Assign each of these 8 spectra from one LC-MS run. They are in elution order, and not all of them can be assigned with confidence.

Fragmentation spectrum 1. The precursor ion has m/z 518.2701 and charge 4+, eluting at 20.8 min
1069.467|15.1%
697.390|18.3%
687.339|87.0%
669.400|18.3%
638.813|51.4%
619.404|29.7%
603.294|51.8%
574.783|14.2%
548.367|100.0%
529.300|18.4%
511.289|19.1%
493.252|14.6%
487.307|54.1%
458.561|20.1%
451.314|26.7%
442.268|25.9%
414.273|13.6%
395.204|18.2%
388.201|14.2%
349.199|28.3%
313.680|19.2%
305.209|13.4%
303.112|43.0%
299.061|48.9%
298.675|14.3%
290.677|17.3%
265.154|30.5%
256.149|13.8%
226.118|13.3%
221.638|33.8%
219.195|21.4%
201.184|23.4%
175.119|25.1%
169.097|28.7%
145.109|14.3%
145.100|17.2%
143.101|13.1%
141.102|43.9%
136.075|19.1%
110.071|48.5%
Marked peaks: none
Best match: no confident match

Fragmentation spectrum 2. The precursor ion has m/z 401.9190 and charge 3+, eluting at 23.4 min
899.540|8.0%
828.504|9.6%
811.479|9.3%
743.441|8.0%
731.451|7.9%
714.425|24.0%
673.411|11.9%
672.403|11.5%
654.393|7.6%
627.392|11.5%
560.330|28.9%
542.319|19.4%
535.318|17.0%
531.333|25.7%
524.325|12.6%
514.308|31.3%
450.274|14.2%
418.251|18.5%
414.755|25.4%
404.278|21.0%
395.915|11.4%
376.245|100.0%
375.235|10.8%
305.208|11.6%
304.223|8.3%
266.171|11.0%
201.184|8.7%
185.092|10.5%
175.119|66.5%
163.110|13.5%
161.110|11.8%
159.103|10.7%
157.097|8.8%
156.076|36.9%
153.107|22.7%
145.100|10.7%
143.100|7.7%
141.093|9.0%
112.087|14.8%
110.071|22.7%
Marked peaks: y1+ +R at 175.119, y3+ +SR at 418.251, y4+ +I at 531.333, y4++ at 266.171, y6+ +SI at 731.451, y7+ +P at 828.504, y7++ at 414.755, b1+ +(itraq8)-A at 376.245, b3+ +PS at 560.330, b4+ +I at 673.411, y4-NH3+ at 514.308, y5-NH3+ at 627.392, y6-NH3+ at 714.425, y7-NH3+ at 811.479, b3-H2O+ at 542.319, precursor-H2O+++ at 395.915, internal-PS-CO at 157.097, internal-PS at 185.092, internal-PSIISR at 654.393, immonium R-NH3 at 112.087
Best match: (itraq8)-APSIISRR 99%
Precursor mass error: -4.2 ppm
Specificity: one end was not made by the enzyme
Residues whose order the peaks leave open: S6-R7

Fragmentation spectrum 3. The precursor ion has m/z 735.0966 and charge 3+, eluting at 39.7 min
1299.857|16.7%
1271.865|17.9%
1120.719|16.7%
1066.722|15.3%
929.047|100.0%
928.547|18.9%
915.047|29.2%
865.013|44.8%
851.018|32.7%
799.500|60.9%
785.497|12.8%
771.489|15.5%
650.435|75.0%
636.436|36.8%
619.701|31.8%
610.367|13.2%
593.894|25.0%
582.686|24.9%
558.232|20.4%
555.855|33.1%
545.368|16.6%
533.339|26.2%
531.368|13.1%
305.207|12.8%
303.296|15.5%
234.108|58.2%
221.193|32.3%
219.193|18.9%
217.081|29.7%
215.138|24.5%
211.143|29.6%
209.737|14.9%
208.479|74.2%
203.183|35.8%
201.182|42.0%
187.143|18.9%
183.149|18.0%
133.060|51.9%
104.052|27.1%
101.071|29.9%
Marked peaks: y1+ +N at 133.060, y2+ +T at 234.108, b4++ at 545.368, b5++ +P at 593.894, b6+ +I at 1299.857, b6++ at 650.435, b10++ at 799.500, b11++ +M at 865.013, b12++ +Q at 929.047, y2-NH3+ at 217.081, a6+ at 1271.865, internal-PI-CO at 183.149, internal-LT-CO at 187.143, internal-PI at 211.143, internal-LT at 215.138, internal-PGSGMQ at 558.232, immonium Q at 101.071, immonium M at 104.052
Best match: (itraq8)-K(itraq8)RPVPIPGSGMQLTN 99%
Precursor mass error: -4.0 ppm
Specificity: one end was not made by the enzyme
Residues whose order the peaks leave open: K1-V4, P7-G10

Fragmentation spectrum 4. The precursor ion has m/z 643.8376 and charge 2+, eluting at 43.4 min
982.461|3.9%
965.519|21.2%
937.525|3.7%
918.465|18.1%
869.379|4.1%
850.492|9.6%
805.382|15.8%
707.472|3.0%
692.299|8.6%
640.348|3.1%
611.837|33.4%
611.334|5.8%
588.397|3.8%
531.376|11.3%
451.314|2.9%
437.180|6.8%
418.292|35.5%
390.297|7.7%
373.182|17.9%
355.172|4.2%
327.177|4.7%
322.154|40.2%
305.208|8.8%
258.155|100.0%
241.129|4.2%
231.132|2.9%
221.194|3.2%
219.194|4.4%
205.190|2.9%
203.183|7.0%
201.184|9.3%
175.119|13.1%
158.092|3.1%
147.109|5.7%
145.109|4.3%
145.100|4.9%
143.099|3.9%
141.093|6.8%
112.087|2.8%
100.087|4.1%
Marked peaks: y1+ +R at 175.119, y2+ +M(ox) at 322.154, y3+ +N(deam) at 437.180, y7+ at 869.379, b1+ +(itraq8)-I at 418.292, b2+ +I at 531.376, b3+ +G at 588.397, b5+ +FD at 850.492, b6+ +N(deam) at 965.519, y1-NH3+ at 158.092, y2-CH4SO+ at 258.155, y3-CH4SO+ at 373.182, y6-CH4SO+ at 692.299, y7-CH4SO+ at 805.382, a1+ at 390.297, a6+ at 937.525, precursor-CH4SO++ at 611.837, immonium R-NH3 at 112.087
Best match: (itraq8)-IIGFDN(deam)M(ox)R 99%
Precursor mass error: -2.9 ppm
Residues whose order the peaks leave open: F4-D5

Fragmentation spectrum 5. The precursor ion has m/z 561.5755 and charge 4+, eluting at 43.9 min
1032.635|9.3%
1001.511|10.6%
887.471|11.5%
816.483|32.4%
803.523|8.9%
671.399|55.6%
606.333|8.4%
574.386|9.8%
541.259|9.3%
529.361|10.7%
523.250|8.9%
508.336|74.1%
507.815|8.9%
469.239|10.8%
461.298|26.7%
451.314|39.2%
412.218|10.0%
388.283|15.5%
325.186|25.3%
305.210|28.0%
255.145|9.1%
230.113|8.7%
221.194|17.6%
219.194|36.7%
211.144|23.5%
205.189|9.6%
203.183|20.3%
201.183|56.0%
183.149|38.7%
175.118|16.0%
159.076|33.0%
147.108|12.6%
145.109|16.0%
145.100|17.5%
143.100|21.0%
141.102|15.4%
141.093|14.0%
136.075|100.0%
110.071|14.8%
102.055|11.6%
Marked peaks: y1+ +K(itraq8) at 451.314, y2+ +G at 508.336, y3+ +Y at 671.399, y5+ +SE at 887.471, y6+ +N at 1001.511, y8++ +PL at 606.333, b2+ +TG at 159.076, b3+ +A at 230.113, b8+ at 1032.635, b6-H2O+ at 469.239, b8-H2O++ at 507.815, internal-PL-CO at 183.149, internal-PL at 211.144, internal-PLN at 325.186, internal-PLNS at 412.218, internal-PLNSE at 541.259, immonium E at 102.055, immonium Y at 136.075, cleaved tag at 305.210
Best match: TGAGSLLK(itraq8)PLNSEYGK(itraq8) 99%
Precursor mass error: -2.4 ppm
Residues whose order the peaks leave open: T1-G2, G4-K8, P9-L10, S12-E13

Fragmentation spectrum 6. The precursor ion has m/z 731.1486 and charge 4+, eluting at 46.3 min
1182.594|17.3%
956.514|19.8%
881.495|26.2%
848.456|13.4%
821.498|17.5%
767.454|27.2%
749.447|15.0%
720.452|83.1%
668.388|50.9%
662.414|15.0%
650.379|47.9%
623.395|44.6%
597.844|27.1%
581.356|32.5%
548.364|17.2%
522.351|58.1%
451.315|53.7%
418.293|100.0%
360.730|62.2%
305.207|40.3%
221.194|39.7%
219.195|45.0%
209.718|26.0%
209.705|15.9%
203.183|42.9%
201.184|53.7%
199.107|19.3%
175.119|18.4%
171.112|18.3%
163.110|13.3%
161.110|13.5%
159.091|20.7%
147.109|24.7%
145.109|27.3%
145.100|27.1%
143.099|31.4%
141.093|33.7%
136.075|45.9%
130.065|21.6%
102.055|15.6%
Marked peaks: y1+ +K(itraq8) at 451.315, y2+ +A at 522.351, y3+ +T at 623.395, y4+ +P at 720.452, y4++ at 360.730, y5+ +T at 821.498, y12++ at 956.514, b1+ +(itraq8)-I at 418.293, b2+ +Y at 581.356, b3+ +S at 668.388, b4+ +V at 767.454, b5+ +N at 881.495, b8+ +EGN(deam) at 1182.594, b3-H2O+ at 650.379, b4-H2O+ at 749.447, internal-TP-CO at 171.112, internal-TP at 199.107, internal-K(itraq8)NWD at 848.456, immonium E at 102.055, immonium Y at 136.075, immonium W at 159.091
Best match: (itraq8)-IYSVNEGN(deam)AK(itraq8)NWDTPTAK(itraq8) 85%; or (itraq8)-IYSVNEGNAK(itraq8)N(deam)WDTPTAK(itraq8) 10%
Precursor mass error: -1.6 ppm
Residues whose order the peaks leave open: G7-N8, A9-D13

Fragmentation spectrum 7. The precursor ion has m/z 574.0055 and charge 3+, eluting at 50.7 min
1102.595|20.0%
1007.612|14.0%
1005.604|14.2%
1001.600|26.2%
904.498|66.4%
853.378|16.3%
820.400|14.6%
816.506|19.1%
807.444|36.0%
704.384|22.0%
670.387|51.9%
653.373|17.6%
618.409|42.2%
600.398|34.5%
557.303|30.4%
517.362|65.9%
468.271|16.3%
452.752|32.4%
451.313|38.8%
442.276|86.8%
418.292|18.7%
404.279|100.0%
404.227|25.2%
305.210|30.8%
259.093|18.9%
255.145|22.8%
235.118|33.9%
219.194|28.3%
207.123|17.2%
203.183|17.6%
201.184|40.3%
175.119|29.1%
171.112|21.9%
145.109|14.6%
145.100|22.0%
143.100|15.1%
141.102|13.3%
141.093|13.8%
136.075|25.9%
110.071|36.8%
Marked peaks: y1+ +R at 175.119, y4+ +LGP at 442.276, y5+ +D at 557.303, y6+ +L at 670.387, y7+ +H at 807.444, y7++ at 404.227, y8+ +P at 904.498, y8++ at 452.752, y10+ +PT at 1102.595, b1+ +(itraq8)-V at 404.279, b2+ +L at 517.362, b3+ +T at 618.409, b5+ +PT at 816.506, y2-NH3+ at 255.145, b3-H2O+ at 600.398, internal-LG at 171.112, internal-PH-CO at 207.123, internal-PH at 235.118, immonium H at 110.071, cleaved tag at 305.210
Best match: (itraq8)-VLTPTPHLDLGPR 99%
Precursor mass error: -2.3 ppm
Specificity: one end was not made by the enzyme
Residues whose order the peaks leave open: P4-T5, L10-P12

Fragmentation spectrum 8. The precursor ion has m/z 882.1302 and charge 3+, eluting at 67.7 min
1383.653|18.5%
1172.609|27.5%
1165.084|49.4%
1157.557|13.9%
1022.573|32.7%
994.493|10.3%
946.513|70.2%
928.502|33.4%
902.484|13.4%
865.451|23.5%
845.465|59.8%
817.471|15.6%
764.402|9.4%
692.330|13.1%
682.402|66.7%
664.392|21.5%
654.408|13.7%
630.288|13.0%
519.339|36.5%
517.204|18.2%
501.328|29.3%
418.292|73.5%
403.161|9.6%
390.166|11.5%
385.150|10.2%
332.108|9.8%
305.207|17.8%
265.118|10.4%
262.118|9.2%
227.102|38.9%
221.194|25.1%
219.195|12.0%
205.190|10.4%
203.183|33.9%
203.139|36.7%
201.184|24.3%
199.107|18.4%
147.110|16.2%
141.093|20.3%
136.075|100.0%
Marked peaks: y2+ +LA at 203.139, b1+ +(itraq8)-L at 418.292, b2+ +T at 519.339, b3+ +Y at 682.402, b4+ +Y at 845.465, b5+ +T at 946.513, b7+ +PE at 1172.609, b14++ at 1165.084, b2-H2O+ at 501.328, b3-H2O+ at 664.392, b5-H2O+ at 928.502, a3+ at 654.408, a4+ at 817.471, internal-TP at 199.107, internal-PE at 227.102, internal-TY at 265.118, internal-DTD at 332.108, internal-PEY at 390.166, internal-K(itraq8)DTD at 764.402, immonium Y at 136.075
Best match: (itraq8)-LTYYTPEYETK(itraq8)DTDILA 99%
Precursor mass error: -3.5 ppm
Specificity: one end was not made by the enzyme
Residues whose order the peaks leave open: P6-E7, Y8-D14, L16-A17

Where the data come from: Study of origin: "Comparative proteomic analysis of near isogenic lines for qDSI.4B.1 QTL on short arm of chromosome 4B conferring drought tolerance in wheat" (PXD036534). Sample origin: Triticum aestivum. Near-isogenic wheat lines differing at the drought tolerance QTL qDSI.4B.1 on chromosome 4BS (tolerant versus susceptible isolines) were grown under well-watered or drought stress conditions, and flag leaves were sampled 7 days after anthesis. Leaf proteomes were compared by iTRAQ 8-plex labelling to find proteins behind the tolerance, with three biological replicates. Sample conditions: strain: near-isogenic line pair qDSI.4B.1-8; material: flag leaf; time: 7 days after anthesis; fraction: 8. The proteins had been digested by trypsin. What were the spectra measured on? Q Exactive HF.